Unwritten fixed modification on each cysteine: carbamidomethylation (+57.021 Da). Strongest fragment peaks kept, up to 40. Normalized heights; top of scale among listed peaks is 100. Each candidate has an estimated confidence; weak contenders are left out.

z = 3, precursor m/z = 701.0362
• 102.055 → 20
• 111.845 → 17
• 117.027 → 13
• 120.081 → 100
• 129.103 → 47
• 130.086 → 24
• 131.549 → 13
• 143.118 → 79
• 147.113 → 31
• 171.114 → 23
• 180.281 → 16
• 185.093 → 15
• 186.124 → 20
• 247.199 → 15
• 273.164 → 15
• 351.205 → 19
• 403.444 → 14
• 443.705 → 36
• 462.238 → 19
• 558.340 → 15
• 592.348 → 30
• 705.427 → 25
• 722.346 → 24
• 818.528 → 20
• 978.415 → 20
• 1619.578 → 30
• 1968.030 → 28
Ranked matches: {"GLGFFTTTEAEEILLQGFK": "90%"}
PTMs: none | Formula: C98H149N21O30 | Mass error: +4.2 ppm | Cleavages seen: 6 of 18 | Measured neutral mass: 2100.087 Da
Peak labels:
• 102.055 → 20 [Imm-E]
• 111.845 → 17 [none]
• 117.027 → 13 [none]
• 120.081 → 100 [Imm-F]
• 129.103 → 47 [y1-H2O]
• 130.086 → 24 [y1-NH3]
• 131.549 → 13 [none]
• 143.118 → 79 [a2]
• 147.113 → 31 [y1]
• 171.114 → 23 [b2]
• 180.281 → 16 [none]
• 185.093 → 15 [none]
• 186.124 → 20 [none]
• 247.199 → 15 [none]
• 273.164 → 15 [none]
• 351.205 → 19 [y3]
• 403.444 → 14 [none]
• 443.705 → 36 [none]
• 462.238 → 19 [y4-NH3]
• 558.340 → 15 [none]
• 592.348 → 30 [y5]
• 705.427 → 25 [y6]
• 722.346 → 24 [none]
• 818.528 → 20 [y7]
• 978.415 → 20 [none]
• 1619.578 → 30 [none]
• 1968.030 → 28 [none]

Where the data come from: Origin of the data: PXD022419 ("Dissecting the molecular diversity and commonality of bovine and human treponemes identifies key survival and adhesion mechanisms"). Sample conditions: material: cell pellet. Proteins were cut into peptides with trypsin. Analysis was carried out on Q Exactive.